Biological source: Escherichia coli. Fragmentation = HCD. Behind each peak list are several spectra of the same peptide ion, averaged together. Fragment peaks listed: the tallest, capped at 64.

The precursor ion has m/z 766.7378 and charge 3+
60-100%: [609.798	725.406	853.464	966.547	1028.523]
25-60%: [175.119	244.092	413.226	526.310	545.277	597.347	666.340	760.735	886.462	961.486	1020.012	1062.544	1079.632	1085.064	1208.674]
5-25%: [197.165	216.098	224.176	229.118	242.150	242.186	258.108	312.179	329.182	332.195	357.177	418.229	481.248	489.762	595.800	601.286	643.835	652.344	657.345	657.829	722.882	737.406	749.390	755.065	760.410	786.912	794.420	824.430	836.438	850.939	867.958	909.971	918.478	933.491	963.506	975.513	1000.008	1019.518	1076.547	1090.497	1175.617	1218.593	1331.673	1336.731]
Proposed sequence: KLGYTFN[+0.9840]HQELLQQALTHR (0.98)
Modifications: deamidation on N7; Elemental formula: C103H160N30O30; Theoretical neutral mass: 2297.1917 Da; Bonds covered: 13 of 18; From protein: Ribonuclease 3 (rnc, P0A7Y0); Taxon: Escherichia coli
Peak assignments: y7 = 853.46 | y6 = 725.41 | y8 = 966.55 | y5 = 597.35 | y10 = 1208.67 | y9 = 1079.63 | y1 = 175.12 | y3 = 413.23 | b18²⁺ = 1062.54 | y17-H2O²⁺ = 1020.01 | y4 = 526.31 | parent-H2O³⁺ = 760.74 | y11 = 1336.73 | y7-NH3 = 836.44 | b10-H2O²⁺ = 601.29 | y18-H2O²⁺ = 1076.55 | y2 = 312.18 | b11-H2O²⁺ = 657.83 | y12²⁺ = 737.41 | b2 = 242.19 | b2-H2O = 224.18 | internal-LQ = 242.15 | internal-QE = 258.11 | y15-H2O²⁺ = 909.97 | y7-H2O²⁺ = 418.23